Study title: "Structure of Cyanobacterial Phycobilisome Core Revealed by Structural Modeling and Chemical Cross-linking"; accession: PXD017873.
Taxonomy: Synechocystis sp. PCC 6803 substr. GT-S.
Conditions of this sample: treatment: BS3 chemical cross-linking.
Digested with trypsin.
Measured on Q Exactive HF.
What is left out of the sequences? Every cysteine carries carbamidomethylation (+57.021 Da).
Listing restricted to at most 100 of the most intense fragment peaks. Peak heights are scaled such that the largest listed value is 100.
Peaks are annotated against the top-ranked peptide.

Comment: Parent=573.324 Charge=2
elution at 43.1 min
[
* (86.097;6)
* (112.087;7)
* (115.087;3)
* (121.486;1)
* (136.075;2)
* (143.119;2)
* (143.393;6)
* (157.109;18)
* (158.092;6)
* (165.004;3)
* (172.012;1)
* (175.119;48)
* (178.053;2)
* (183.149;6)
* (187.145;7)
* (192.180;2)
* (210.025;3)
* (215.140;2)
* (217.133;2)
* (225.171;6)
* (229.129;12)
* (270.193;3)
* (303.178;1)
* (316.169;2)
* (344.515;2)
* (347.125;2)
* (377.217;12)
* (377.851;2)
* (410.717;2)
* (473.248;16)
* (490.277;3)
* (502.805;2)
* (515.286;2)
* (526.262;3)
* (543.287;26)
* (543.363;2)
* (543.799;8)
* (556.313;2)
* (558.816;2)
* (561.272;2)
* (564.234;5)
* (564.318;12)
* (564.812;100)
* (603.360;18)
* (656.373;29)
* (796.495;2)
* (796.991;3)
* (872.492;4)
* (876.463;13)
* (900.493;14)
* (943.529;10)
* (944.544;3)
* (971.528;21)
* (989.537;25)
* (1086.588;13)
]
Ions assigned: [(175.119, "y1"), (490.277, "y4"), (603.360, "y5"), (876.463, "y8"), (989.537, "y9"), (270.193, "b2"), (543.287, "b5"), (656.373, "b6"), (377.217, "b7^2"), (900.493, "b8"), (971.528, "b9"), (157.109, "y1-18"), (158.092, "y1-17"), (229.129, "y2-17"), (473.248, "y4-17"), (526.262, "b5-17"), (872.492, "a8"), (943.529, "a9"), (564.318, "parent-18^2"), (564.812, "parent-17^2"), (86.097, "imm. L/I"), (112.087, "imm. R-17")]
Best candidate: RISGELPFAR, 99%
PTMs: none
Formula: C51H84N16O14
Monoisotopic mass: 1144.6353 Da
Intensity explained: 79%
Bond coverage: 7 of 9
Specificity: one end was not made by the enzyme